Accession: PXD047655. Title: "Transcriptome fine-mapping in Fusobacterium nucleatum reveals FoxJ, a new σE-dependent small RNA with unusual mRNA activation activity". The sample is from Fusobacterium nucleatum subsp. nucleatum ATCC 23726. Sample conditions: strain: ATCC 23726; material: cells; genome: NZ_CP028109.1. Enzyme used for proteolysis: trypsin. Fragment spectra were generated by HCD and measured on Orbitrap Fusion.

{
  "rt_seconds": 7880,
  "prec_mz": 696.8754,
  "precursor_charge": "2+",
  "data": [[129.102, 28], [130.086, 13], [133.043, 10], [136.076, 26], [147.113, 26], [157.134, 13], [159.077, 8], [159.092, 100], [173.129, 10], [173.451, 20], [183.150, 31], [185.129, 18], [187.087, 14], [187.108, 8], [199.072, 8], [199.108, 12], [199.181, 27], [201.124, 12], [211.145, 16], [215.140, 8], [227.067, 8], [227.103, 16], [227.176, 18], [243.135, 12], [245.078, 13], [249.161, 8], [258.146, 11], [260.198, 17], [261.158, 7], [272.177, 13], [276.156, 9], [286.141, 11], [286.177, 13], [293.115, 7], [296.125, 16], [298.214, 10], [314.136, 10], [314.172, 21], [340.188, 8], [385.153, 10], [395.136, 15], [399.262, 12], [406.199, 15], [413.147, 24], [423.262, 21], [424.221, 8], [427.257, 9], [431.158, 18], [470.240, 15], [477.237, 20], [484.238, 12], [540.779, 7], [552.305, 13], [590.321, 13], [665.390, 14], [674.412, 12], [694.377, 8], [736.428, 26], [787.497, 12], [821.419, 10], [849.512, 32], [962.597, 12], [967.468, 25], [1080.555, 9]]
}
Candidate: EDWLLALEYIK, probability 99%
Mods: none; Elemental formula: C67H101N13O19; Mass error: +1.9 ppm; Order not shown by the fragments: E1-D2
Peak assignments:
ion	m/z
y1-H2O	129.102
y1-NH3	130.086
Y immonium	136.076
y1	147.113
W immonium	159.092
b2-H2O	227.067
b2	245.078
y2	260.198
int. LLA	298.214
int. ALE	314.172
int. LEY	406.199
b3-H2O	413.147
y3	423.262
int. LALE	427.257
b3	431.158
int. ALEY	477.237
y4	552.305
y5	665.390
y6	736.428
y7	849.512
y8	962.597